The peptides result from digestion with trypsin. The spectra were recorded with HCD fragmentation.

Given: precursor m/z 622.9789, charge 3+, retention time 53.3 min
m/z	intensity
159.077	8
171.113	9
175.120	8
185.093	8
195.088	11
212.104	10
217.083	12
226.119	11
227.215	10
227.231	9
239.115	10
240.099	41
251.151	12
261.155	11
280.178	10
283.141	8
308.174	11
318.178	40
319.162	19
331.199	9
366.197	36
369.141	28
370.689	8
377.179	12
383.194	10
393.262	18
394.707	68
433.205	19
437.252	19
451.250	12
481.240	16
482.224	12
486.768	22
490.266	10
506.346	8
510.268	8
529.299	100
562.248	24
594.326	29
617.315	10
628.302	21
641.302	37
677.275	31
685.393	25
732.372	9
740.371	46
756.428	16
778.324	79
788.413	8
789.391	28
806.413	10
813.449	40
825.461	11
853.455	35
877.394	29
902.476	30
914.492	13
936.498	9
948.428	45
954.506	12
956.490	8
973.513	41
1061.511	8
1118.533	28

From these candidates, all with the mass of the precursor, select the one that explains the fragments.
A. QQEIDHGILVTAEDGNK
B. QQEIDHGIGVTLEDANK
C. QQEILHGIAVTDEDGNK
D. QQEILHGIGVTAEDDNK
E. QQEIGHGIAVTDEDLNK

Option C: QQEILHGIAVTDEDGNK. Looking at matched b and y ions, we get 4 for A, 1 for B, 12 for C, 6 for D and 1 for E.

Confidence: 99%
Peaks accounted for: 261.155 -> y2, 318.178 -> y3, 433.205 -> y4, 562.248 -> y5, 677.275 -> y6, 778.324 -> y7, 877.394 -> y8, 948.428 -> y9, 1061.511 -> y10, 1118.533 -> y11, 628.302 -> y12^2, 806.413 -> b7, 239.115 -> b2-H2O, 240.099 -> b2-NH3, 369.141 -> b3-NH3, 481.240 -> b4-H2O, 482.224 -> b4-NH3, 594.326 -> b5-H2O, 732.372 -> b6-NH3, 366.197 -> b6-H2O^2, 788.413 -> b7-H2O, 789.391 -> b7-NH3, 394.707 -> b7-H2O^2, 902.476 -> b8-NH3, 451.250 -> b8-H2O^2, 973.513 -> b9-NH3, 486.768 -> b9-H2O^2, 171.113 -> int(GI), 195.088 -> int(HG), 217.083 -> int(TD), 251.151 -> int(LH), 308.174 -> int(LHG)